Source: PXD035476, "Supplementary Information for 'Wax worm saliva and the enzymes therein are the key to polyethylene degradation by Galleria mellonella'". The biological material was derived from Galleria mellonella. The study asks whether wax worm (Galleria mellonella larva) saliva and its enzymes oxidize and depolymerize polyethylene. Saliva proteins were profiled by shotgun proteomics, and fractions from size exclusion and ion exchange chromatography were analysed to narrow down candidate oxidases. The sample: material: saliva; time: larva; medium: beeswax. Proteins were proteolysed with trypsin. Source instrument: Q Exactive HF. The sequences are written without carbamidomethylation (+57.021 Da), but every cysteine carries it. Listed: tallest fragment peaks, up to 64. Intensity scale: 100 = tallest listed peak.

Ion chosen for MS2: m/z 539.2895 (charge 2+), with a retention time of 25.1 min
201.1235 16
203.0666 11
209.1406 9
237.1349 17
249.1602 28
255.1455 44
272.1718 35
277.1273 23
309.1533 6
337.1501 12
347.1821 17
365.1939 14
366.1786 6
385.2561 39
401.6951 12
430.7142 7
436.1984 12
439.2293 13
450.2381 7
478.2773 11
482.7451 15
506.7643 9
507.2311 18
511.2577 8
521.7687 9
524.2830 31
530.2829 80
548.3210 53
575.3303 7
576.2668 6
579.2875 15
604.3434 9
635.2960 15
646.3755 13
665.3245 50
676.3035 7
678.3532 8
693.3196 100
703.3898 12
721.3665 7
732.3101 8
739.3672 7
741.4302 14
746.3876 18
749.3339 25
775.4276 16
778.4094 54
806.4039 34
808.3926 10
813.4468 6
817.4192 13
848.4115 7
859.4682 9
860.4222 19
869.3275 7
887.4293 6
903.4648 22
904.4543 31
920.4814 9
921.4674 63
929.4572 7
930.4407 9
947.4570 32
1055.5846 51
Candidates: no peptide assigned
Observed mass: 1076.564 Da